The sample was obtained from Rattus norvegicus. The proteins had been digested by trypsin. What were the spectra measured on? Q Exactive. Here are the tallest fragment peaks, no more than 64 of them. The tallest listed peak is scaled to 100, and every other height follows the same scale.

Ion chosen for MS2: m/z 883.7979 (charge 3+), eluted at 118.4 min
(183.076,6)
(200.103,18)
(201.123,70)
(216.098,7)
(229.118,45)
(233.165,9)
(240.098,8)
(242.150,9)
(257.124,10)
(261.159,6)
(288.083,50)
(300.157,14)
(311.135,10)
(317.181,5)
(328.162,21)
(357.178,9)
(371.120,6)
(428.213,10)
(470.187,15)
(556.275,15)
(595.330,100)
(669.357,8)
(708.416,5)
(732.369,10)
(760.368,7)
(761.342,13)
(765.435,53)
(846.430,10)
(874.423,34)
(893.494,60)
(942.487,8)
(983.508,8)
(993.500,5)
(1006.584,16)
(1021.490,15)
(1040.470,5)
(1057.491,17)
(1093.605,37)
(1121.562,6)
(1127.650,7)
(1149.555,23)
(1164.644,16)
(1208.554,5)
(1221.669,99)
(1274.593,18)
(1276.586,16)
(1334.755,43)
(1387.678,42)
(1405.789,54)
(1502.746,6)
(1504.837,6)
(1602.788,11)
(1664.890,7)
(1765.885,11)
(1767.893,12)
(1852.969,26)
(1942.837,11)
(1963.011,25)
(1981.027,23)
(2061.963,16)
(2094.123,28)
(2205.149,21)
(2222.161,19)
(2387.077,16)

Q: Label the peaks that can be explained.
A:
| m/z | ion |
|---|---|
| 595.330 | y5 |
| 708.416 | y6 |
| 765.435 | y7 |
| 893.494 | y8 |
| 1006.584 | y9 |
| 1093.605 | y10 |
| 1164.644 | y11 |
| 1221.669 | y12 |
| 1334.755 | y13 |
| 1405.789 | y14 |
| 1664.890 | y16 |
| 1852.969 | y18 |
| 1981.027 | y19 |
| 2094.123 | y20 |
| 2222.161 | y21 |
| 229.118 | b2 |
| 300.157 | b3 |
| 428.213 | b4 |
| 556.275 | b5 |
| 669.357 | b6 |
| 1963.011 | y19-H2O |
| 2205.149 | y21-NH3 |
| 201.123 | a2 |
| 200.103 | internal AQ |
| 216.098 | internal QS |
| 242.150 | internal QL |
| 257.124 | internal QQ |
| 328.162 | internal AQQ |

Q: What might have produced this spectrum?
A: DIAQQLQSTC[Carbamidomethyl]VALGASIQGLPSHVR - 0.99
Apparently also in the isolation window: FRC[Carbamidomethyl]PEALFQPSFLGMESC[Carbamidomethyl]GIHETTFNSIMK, 4+, precursor 884.42. Ions: b6 761.342, b7 874.423, b8 1021.490, b9 1149.555